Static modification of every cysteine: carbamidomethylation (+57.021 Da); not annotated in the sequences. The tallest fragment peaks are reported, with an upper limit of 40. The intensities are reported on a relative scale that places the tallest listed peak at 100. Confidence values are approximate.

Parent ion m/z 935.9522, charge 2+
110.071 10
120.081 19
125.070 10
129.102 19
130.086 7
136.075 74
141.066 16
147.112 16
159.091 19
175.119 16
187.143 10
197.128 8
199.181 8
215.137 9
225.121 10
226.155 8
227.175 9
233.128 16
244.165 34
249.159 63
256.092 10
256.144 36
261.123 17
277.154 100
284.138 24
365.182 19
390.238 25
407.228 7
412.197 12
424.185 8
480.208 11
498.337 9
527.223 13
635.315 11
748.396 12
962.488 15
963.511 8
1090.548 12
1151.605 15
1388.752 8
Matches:
  (-17.03)-QLGTDPWQDVLNNYPK: high
Mods: cyclisation to pyroglutamate on the N-terminus
Chemical formula: C85H123N21O27
Theoretical neutral mass: 1869.8897 Da
Precursor error: +0.1 ppm
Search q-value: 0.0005
Measured neutral mass: 1869.890 Da
Stretches of unproven order: Q1-L2, G3-W7, D9-V10
Fragment matches:
- y1, 147.112
- y2, 244.165
- y3, 407.228
- y5, 635.315
- y6, 748.396
- y8, 962.488
- y9, 1090.548
- b2, 225.121
- y1-H2O, 129.102
- y1-NH3, 130.086
- y2-H2O, 226.155
- b4-H2O, 365.182
- b5-H2O, 480.208
- a2, 197.128
- internal-PWQ, 412.197
- internal-DPWQ, 527.223
- immonium Y, 136.075
- immonium W, 159.091

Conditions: The sample was digested using trypsin. The measurements used Q Exactive as the mass spectrometer and HCD for fragmentation.